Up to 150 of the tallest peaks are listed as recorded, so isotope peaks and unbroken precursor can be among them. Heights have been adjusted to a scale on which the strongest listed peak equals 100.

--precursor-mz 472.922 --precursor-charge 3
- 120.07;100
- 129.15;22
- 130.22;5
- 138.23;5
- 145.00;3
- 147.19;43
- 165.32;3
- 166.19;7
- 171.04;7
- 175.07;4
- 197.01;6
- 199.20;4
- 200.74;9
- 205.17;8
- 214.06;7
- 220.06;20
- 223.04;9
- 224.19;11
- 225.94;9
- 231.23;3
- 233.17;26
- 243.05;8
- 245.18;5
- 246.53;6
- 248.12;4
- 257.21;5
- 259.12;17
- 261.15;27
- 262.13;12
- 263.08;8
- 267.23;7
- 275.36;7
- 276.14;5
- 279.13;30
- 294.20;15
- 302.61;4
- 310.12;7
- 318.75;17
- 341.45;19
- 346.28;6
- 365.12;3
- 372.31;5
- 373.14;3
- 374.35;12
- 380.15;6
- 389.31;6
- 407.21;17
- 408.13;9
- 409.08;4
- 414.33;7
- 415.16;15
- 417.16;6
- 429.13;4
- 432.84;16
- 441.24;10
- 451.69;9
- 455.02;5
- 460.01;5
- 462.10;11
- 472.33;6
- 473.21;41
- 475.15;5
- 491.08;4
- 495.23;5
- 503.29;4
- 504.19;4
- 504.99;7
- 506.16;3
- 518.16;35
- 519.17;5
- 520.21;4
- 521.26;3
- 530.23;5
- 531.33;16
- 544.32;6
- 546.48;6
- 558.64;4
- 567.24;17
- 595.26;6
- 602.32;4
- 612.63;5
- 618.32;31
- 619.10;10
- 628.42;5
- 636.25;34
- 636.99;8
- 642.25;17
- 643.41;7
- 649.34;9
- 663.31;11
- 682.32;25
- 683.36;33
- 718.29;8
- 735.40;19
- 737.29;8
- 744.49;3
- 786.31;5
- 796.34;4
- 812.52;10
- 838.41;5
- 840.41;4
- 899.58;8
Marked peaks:
y1: 147.19
y2: 294.20
y3: 407.21
y5: 682.32
b2: 279.13
b5: 636.25
b5 2+: 318.75
b6: 735.40
y1-H2O: 129.15
b4-H2O: 503.29
b5-H2O: 618.32
b7-H2O 2+: 432.84
b2-H2O or b4 2+: 261.15
imm(F): 120.07
Top hit: [+42.0106]-VHLEDVFQLFK - fairly confident, 85%
Calculated monoisotopic mass: 1415.7449 Da; Matched intensity: 35%; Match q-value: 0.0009; Organism: Homo sapiens; Observed mass: 1415.744 Da; Stretches of unproven order: V1-H2, L3-D5, F7-Q8

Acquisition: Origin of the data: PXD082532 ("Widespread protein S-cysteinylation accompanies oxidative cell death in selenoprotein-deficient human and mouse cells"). Species listed for the study: Homo sapiens and Mus musculus. Sample conditions: extract: in-gel tryptic digest. Protease for the digest: trypsin. Acquired on Orbitrap Fusion Lumos with HCD. Fragments were measured at unit resolution, so match them within 0.5 m/z.